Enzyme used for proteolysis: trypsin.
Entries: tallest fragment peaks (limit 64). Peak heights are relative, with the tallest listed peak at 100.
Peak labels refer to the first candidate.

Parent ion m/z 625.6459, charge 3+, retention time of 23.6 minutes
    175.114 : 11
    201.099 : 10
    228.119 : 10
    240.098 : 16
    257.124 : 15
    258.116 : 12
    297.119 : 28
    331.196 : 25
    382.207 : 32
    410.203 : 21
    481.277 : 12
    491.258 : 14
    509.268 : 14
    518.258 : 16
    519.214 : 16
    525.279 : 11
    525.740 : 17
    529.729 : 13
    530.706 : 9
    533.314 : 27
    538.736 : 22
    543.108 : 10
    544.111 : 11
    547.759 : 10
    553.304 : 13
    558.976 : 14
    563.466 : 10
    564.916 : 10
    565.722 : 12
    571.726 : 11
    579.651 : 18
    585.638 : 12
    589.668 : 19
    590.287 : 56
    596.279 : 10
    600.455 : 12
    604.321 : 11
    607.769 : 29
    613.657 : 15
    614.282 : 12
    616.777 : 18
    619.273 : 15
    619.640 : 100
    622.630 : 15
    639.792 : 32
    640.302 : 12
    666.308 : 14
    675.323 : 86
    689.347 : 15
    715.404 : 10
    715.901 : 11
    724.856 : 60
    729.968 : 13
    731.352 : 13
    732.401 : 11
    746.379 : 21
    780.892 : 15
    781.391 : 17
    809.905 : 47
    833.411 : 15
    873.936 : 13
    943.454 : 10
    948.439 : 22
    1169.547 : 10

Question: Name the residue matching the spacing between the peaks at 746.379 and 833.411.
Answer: The gap amounts to 87.032; the matching residue is serine (S) at residue mass 87.032.

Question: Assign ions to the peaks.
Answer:
| m/z | ion |
|---|---|
| 240.098 | b2-NH3 |
| 257.124 | b2 |
| 297.119 | b3-NH3 |
| 410.203 | b4-NH3 |
| 509.268 | b5-NH3 |
| 590.287 | y6 |
| 596.279 | y12²⁺ |
| 619.640 | parent-H2O³⁺ |
| 639.792 | y13²⁺ |
| 666.308 | y14-H2O²⁺ |
| 675.323 | y14²⁺ |
| 689.347 | y7 |
| 724.856 | y15²⁺ |
| 746.379 | y8 |
| 781.391 | y16²⁺ |
| 809.905 | y17²⁺ |
| 833.411 | y9 |
| 873.936 | y18²⁺ |
| 948.439 | y10 |
| 1169.547 | b12-NH3 |

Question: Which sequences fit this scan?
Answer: QQGLVASDKDSGVGSDVGR
Conf.: very strong
Alternatives: nothing close

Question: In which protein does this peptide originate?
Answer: Uncharacterized protein (TGME49_209500, S8GKG9), residues 1946 to 1964.